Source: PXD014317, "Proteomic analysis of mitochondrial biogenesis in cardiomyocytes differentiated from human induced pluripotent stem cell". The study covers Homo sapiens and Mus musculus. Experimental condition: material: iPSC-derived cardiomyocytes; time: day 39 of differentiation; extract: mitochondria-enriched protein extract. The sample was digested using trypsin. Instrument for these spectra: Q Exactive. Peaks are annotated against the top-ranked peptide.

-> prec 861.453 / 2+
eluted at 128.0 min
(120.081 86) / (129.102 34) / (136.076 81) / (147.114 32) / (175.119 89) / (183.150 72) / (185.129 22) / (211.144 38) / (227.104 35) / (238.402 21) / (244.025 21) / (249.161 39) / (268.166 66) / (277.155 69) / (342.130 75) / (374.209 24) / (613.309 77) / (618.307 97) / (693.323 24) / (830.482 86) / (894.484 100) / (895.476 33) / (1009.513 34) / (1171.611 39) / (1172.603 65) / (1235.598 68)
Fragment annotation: y_1 (175.119); y_5 (613.309); y_8 (894.484); y_9 (1009.513); y_11 (1235.598); y_11++ (618.307); b_2 (277.155); b_3 (374.209); y_8-CH4SO (830.482); y_11-CH4SO (1171.611); a_2 (249.161); int(PL-CO) (183.150); int(AI) (185.129); int(PL) (211.144); int(PE) (227.104); int(PED) (342.130); Imm-Y (136.076)
Putative peptide: IYPLPEDPAIPM[Oxidation]PPR [0.99]
Calculated monoisotopic mass: 1720.8858 Da
Explained intensity: 73%
Bonds covered: 7 of 14
Residues whose order the peaks leave open: I1-Y2, P5-E6, P8-I10, P11-P14